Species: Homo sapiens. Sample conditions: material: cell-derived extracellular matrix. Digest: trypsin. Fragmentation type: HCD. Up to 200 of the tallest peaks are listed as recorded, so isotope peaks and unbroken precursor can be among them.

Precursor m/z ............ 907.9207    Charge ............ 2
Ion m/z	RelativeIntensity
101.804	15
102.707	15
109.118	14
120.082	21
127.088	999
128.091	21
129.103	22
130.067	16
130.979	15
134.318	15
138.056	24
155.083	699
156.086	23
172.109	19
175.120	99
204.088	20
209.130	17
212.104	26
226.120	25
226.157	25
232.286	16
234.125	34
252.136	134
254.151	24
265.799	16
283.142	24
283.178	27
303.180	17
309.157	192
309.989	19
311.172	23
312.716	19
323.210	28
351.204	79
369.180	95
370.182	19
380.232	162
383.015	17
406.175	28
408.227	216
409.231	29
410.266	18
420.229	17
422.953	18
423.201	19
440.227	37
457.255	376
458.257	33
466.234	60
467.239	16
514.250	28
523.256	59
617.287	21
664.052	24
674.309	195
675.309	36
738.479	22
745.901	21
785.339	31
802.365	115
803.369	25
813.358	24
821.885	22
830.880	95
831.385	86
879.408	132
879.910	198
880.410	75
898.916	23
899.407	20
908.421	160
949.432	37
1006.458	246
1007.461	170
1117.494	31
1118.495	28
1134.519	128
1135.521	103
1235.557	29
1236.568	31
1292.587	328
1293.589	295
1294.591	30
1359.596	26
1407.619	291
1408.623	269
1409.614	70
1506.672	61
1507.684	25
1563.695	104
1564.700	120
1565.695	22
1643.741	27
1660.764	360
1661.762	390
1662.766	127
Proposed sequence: GPPGVN[Deamidated]GTQGFQGC[Carbamidomethyl]PGQR
Confidence: confident, 99%
Molecular formula: C75H115N25O26S; Calculated monoisotopic mass: 1813.8166 Da; Error: +5.7 ppm; Matched intensity: 90%; Bonds covered: 16 of 17; Protein's organism: Homo sapiens; Neutral mass: 1813.827 Da; Order taken from the database: P15-G16
Fragment ions:
  120.082 imm F
  127.088 a2
  128.091 a2 13C
  155.083 b2
  156.086 b2 13C
  175.120 y1
  234.125 b3-H2O
  252.136 b3
  254.151 int(PGV)
  283.142 int(PGQ)
  303.180 y2
  309.157 b4
  351.204 int(PPGV)
  369.180 int(PGVN[Deamidated])
  370.182 int(PGVN[Deamidated]) 13C
  380.232 a5
  408.227 b5
  409.231 b5 13C
  440.227 y4-NH3
  457.255 y4
  458.257 y4 13C
  466.234 int(PPGVN[Deamidated])
  467.239 int(PPGVN[Deamidated]) 13C
  523.256 b6
  617.287 y5
  674.309 y6
  675.309 y6 13C
  785.339 y7-NH3
  802.365 y7
  803.369 y7 13C
  821.885 y16-H2O 2+
  830.880 y16 2+
  831.385 y16 2+ 13C
  879.408 y17 2+
  879.910 y17 2+ 13C
  880.410 y17 2+ 13C2
  898.916 parent-H2O 2+
  949.432 y8
  1006.458 y9
  1007.461 y9 13C
  1117.494 y10-NH3
  1118.495 y10-NH3 13C
  1134.519 y10
  1135.521 y10 13C
  1235.557 y11
  1236.568 y11 13C
  1292.587 y12
  1293.589 y12 13C
  1294.591 y12 13C2
  1407.619 y13
  1408.623 y13 13C
  1409.614 y13 13C2
  1506.672 y14
  1507.684 y14 13C
  1563.695 y15
  1564.700 y15 13C
  1565.695 y15 13C2
  1643.741 y16-NH3
  1660.764 y16
  1661.762 y16 13C
  1662.766 y16 13C2